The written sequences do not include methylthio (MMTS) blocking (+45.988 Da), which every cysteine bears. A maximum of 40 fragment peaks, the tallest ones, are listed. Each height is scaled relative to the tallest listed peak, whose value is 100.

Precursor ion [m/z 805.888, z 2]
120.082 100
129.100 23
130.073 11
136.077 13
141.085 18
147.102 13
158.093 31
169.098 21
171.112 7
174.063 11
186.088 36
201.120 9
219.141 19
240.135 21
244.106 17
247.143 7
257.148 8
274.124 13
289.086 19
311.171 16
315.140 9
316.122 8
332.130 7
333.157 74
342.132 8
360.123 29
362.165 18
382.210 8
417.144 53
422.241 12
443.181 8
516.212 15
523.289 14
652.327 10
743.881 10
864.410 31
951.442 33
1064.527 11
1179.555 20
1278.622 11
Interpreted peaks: immonium F = 120.082, a2 = 158.093, b2 = 186.088, internal-FV = 247.143, b3 = 333.157, internal-PDE = 342.132, y3 = 422.241, internal-PDET = 443.181, y4 = 523.289, y5 = 652.327, y7 = 864.410, y8 = 951.442, y9 = 1064.527, y10 = 1179.555, y11 = 1278.622
Top candidate: NAFVDISPDETFQK (prob. 0.99)
Modified residues: none
Molecular formula: C72H107N17O25
Monoisotopic mass: 1609.7624 Da
Bond coverage: 9 of 13

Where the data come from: The sample is from Solanum tuberosum. Sample details: material: tuber tissue. The peptides result from digestion with trypsin. What were the spectra measured on? Q Exactive.